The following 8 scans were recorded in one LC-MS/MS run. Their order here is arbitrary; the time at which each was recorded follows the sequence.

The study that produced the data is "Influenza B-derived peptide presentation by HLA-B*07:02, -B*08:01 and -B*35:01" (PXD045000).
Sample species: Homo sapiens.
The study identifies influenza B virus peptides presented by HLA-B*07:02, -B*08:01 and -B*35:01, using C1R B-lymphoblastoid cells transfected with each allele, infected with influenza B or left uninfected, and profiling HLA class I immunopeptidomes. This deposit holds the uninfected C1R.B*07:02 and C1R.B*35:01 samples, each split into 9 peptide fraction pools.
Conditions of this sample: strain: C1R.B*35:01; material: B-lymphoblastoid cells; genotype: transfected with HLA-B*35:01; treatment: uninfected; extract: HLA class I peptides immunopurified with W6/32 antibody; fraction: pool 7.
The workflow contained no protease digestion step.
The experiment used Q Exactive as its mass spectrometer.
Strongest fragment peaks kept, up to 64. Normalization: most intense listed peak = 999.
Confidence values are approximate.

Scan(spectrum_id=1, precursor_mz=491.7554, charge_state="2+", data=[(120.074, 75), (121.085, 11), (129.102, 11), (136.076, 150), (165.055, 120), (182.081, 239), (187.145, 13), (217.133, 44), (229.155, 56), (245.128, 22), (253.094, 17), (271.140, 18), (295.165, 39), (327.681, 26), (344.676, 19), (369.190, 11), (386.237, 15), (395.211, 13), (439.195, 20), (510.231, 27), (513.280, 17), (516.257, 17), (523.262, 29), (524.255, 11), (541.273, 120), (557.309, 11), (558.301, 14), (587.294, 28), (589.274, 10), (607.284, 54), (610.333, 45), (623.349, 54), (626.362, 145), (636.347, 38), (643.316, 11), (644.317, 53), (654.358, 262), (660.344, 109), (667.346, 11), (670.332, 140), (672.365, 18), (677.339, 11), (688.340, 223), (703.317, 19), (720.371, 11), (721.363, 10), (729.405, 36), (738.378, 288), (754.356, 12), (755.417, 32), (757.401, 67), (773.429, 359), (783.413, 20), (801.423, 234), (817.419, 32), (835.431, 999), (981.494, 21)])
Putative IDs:
- FPDRATLY 0.99
Peak labels: 136.076 is imm Y; 182.081 is y1; 217.133 is a2; 245.128 is b2; 295.165 is y2; 344.676 is b6^2; 369.190 is int PDR; 516.257 is b4; 541.273 is int PDRAT; 587.294 is b5; 623.349 is y5; 654.358 is int PDRATL; 660.344 is a6; 670.332 is b6-18; 688.340 is b6; 720.371 is y6-18; 738.378 is y6; 773.429 is a7; 783.413 is b7-18; 801.423 is b7; 817.419 is y7-18; 835.431 is y7
Eluted at 43.1 min

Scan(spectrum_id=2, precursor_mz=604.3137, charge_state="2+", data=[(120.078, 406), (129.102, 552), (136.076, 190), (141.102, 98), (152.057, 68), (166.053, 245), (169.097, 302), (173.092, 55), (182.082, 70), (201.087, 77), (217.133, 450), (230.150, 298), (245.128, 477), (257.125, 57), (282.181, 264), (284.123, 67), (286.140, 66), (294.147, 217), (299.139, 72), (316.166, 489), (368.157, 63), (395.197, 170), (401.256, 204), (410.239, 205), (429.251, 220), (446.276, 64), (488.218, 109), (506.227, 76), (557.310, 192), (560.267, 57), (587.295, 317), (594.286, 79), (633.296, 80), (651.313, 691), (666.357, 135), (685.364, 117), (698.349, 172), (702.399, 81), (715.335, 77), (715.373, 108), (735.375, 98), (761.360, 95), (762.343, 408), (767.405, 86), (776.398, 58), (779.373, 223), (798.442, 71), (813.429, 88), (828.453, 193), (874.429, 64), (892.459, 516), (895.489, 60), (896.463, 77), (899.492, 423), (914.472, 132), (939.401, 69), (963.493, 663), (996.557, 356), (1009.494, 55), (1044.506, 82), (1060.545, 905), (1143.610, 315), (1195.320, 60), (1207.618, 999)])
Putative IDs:
- FPALQGAQTKM[Oxidation] 0.99
Peak labels: 120.078 is imm F; 141.102 is int PA-28; 166.053 is y1; 169.097 is int PA; 217.133 is a2; 230.150 is y2-64; 245.128 is b2; 257.125 is int QGA; 282.181 is int PAL; 294.147 is y2; 316.166 is b3; 395.197 is y3; 401.256 is a4; 410.239 is int PALQ; 429.251 is b4; 506.227 is y4-17; 557.310 is b5; 594.286 is y5; 633.296 is y6-18; 651.313 is y6; 685.364 is b7; 715.373 is y7-64; 761.360 is y7-18; 762.343 is y7-17; 779.373 is y7; 813.429 is b8; 828.453 is y8-64; 892.459 is y8; 896.463 is b9-18; 899.492 is y9-64; 914.472 is b9; 963.493 is y9; 1060.545 is y10; 1207.618 is precursor
Eluted at 35.3 min

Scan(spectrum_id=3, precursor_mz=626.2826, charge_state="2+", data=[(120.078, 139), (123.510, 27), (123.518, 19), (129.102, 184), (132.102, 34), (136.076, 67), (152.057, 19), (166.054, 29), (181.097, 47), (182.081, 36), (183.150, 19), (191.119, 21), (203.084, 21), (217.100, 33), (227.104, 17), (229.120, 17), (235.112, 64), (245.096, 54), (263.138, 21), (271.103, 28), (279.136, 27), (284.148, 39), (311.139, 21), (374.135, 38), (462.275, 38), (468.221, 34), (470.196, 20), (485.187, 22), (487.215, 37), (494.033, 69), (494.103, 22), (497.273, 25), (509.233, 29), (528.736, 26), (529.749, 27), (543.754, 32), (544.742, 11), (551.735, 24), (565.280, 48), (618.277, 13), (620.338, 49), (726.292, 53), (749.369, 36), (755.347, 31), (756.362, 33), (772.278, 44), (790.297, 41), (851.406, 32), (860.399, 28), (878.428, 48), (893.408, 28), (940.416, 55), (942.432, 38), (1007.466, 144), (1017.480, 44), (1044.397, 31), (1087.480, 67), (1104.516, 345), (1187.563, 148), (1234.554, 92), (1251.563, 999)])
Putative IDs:
- M[Oxidation]PEEESAKVCL 0.90
Peak labels: 132.102 is y1; 181.097 is b2-64; 217.100 is a2; 235.112 is y2; 245.096 is b2; 374.135 is b3; 462.275 is y4; 485.187 is int PEEE; 509.233 is b9^2; 543.754 is y10-18^2; 551.735 is b10-18^2; 620.338 is y6; 726.292 is b7-64; 772.278 is b7-18; 790.297 is b7; 878.428 is y8; 1007.466 is y9; 1087.480 is y10-17; 1104.516 is y10; 1251.563 is precursor
Eluted at 35.5 min

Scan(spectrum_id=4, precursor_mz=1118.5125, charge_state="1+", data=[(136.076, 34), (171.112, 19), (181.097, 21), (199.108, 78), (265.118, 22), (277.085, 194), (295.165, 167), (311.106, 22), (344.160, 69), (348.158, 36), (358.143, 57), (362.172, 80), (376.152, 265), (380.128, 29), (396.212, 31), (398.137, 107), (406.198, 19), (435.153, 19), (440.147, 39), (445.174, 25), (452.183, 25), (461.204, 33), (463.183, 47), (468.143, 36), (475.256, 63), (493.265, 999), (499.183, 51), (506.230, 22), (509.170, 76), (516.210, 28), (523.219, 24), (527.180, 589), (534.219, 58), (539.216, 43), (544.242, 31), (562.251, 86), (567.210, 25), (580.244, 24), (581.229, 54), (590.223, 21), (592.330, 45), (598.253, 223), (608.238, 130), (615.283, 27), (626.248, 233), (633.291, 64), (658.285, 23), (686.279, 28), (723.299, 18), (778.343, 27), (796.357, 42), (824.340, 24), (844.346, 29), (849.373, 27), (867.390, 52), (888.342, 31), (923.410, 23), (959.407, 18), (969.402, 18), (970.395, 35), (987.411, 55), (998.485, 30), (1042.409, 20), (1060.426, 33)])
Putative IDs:
- SYM[Oxidation]EVPTYL 0.99
Peak labels: 136.076 is imm Y; 171.112 is int PT-28; 181.097 is int PT-18; 199.108 is int PT; 265.118 is int TY; 277.085 is int M[Oxidation]E; 295.165 is y2; 311.106 is int YM[Oxidation]; 344.160 is int PTY-18; 358.143 is int M[Oxidation]EV-18; 362.172 is int PTY; 376.152 is int M[Oxidation]EV; 396.212 is y3; 398.137 is b3; 440.147 is int YM[Oxidation]E; 463.183 is b4-64; 475.256 is y4-18; 493.265 is y4; 499.183 is a4; 509.170 is b4-18; 527.180 is b4; 539.216 is int YM[Oxidation]EV; 562.251 is b5-64; 592.330 is y5; 598.253 is a5; 608.238 is b5-18; 626.248 is b5; 723.299 is b6; 796.357 is a7; 824.340 is b7; 923.410 is b8-64; 969.402 is b8-18; 987.411 is b8
Eluted at 58.6 min

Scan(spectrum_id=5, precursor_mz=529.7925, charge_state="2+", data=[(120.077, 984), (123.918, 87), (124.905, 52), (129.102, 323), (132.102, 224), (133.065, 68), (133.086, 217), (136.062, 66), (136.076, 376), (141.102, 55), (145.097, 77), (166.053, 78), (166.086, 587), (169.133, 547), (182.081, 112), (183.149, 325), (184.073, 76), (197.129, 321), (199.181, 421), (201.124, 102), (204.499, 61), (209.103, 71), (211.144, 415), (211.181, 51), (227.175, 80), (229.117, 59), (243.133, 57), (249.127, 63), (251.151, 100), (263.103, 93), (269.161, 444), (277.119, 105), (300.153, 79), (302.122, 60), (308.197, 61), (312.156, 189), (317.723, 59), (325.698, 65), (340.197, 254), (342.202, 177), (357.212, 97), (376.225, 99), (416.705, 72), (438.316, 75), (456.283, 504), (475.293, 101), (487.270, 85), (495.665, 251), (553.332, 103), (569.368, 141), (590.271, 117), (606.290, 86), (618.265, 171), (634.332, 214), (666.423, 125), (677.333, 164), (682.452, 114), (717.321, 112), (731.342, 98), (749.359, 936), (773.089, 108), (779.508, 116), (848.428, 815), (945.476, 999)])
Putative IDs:
- LPVDFFAHL 0.99
Peak labels: 132.102 is y1; 183.149 is a2; 211.144 is b2; 251.151 is y2-18; 269.161 is y2; 312.156 is int PVD; 340.197 is y3; 487.270 is y4; 606.290 is int PVDFF; 634.332 is y5; 731.342 is y6-18; 749.359 is y6; 848.428 is y7; 945.476 is y8
Eluted at 73.2 min

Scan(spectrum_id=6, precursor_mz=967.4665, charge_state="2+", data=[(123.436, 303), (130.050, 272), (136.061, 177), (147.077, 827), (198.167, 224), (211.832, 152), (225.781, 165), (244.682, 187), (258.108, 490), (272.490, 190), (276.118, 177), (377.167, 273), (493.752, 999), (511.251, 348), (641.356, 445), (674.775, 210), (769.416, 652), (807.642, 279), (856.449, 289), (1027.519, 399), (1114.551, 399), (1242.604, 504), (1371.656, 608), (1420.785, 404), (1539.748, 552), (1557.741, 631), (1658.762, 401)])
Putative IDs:
- KVDNALQSGNSQESVTEQ 0.99
Peak labels: 130.050 is y1-17; 147.077 is y1; 258.108 is y2-18; 276.118 is y2; 377.167 is y3; 511.251 is b5-17; 641.356 is b6; 769.416 is b7; 856.449 is b8; 1027.519 is b10; 1114.551 is b11; 1242.604 is b12; 1371.656 is b13; 1539.748 is b15-18; 1557.741 is b15
Eluted at 29.2 min

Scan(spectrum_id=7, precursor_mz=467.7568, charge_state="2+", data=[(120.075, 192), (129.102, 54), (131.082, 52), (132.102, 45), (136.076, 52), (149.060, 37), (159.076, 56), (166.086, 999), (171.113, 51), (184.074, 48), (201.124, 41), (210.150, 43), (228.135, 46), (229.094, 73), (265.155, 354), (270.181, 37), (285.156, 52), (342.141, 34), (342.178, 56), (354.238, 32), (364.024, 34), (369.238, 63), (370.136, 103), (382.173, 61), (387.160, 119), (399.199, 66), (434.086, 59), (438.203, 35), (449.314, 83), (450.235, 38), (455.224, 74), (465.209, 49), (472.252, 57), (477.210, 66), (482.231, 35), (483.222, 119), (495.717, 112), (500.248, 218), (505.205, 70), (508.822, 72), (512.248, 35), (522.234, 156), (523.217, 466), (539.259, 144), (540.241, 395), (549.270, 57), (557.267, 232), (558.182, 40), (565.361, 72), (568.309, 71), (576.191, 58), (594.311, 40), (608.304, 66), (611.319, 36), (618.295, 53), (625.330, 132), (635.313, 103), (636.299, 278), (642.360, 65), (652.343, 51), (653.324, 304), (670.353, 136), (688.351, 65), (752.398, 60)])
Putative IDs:
- SANNLGIVF 0.99
Peak labels: 131.082 is a2; 159.076 is b2; 166.086 is y1; 171.113 is int LG; 228.135 is int NL; 229.094 is int NN; 265.155 is y2; 270.181 is int GIV; 285.156 is int NLG; 342.178 is int NNL; 370.136 is b4-17; 387.160 is b4; 399.199 is int NNLG; 472.252 is a5; 482.231 is b5-18; 483.222 is b5-17; 500.248 is b5; 539.259 is b6-18; 540.241 is b6-17; 557.267 is b6; 642.360 is a7; 652.343 is b7-18; 653.324 is b7-17; 670.353 is b7; 752.398 is b8-17
Eluted at 67.0 min

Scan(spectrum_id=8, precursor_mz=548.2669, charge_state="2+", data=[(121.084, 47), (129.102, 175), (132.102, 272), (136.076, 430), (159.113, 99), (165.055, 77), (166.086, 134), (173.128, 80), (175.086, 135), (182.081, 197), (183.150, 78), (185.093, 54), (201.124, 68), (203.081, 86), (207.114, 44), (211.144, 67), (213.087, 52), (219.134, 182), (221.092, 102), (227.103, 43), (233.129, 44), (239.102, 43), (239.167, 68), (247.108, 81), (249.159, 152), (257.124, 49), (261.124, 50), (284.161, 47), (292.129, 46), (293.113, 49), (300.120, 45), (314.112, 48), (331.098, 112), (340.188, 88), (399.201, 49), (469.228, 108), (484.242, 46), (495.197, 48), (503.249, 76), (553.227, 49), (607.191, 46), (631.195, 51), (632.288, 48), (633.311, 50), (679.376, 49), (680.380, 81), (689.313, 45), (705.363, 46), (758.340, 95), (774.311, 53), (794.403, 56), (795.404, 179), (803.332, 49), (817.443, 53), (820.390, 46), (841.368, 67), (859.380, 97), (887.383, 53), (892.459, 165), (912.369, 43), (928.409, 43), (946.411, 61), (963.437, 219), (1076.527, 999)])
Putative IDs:
- YPLEEGSTSL 0.99
Peak labels: 132.102 is y1; 136.076 is imm Y; 201.124 is y2-18; 219.134 is y2; 233.129 is a2; 261.124 is b2; 340.188 is int PLE; 469.228 is int PLEE; 503.249 is b4; 632.288 is b5; 689.313 is b6; 758.340 is b7-18; 859.380 is b8-18; 946.411 is b9-18
Eluted at 52.8 min